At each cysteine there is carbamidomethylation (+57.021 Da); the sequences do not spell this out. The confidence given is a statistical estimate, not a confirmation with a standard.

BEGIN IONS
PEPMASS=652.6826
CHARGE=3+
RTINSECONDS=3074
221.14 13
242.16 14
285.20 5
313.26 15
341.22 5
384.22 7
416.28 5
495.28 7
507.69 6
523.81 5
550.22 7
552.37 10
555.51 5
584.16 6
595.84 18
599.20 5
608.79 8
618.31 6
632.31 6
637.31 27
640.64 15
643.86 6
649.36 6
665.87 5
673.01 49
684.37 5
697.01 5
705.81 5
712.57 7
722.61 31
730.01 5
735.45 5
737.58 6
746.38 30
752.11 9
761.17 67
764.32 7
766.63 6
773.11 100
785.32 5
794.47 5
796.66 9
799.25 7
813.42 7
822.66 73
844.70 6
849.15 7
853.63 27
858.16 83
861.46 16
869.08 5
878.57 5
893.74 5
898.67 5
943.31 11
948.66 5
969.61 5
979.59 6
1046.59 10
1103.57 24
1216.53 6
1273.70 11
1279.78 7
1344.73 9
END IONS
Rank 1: AGIAVTVAGLGGKDPVQCSR (99%)
Intensity explained: 64%
Backbone bonds with an ion: 14 of 19
Protein match: protein deglycase (PARK7, A0A6J0U6X8)
Residues whose order the peaks leave open: G2-I3, G12-K13, Q17-R20
Ion assignments:
y4	550.22
y5	649.36
y6	746.38
y7	861.46
y9	1046.59
y9 2+	523.81
y10	1103.57
y10 2+	552.37
y11	1216.53
y11 2+	608.79
y12	1273.70
y12 2+	637.31
y13	1344.73
y13 2+	673.01
y14 2+	722.61
y15 2+	773.11
y16 2+	822.66
y17 2+	858.16
y19 2+	943.31
b3	242.16
b4	313.26
b10	853.63
y5-NH3	632.31

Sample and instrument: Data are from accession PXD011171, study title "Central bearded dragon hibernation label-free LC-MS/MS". The biological source of the sample is Pogona vitticeps. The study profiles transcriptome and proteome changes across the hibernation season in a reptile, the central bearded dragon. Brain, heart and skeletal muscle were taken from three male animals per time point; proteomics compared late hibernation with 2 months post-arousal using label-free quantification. The digestion used trypsin. Instrument of acquisition: Orbitrap Fusion Lumos. Fragment m/z values are accurate only to about 0.5.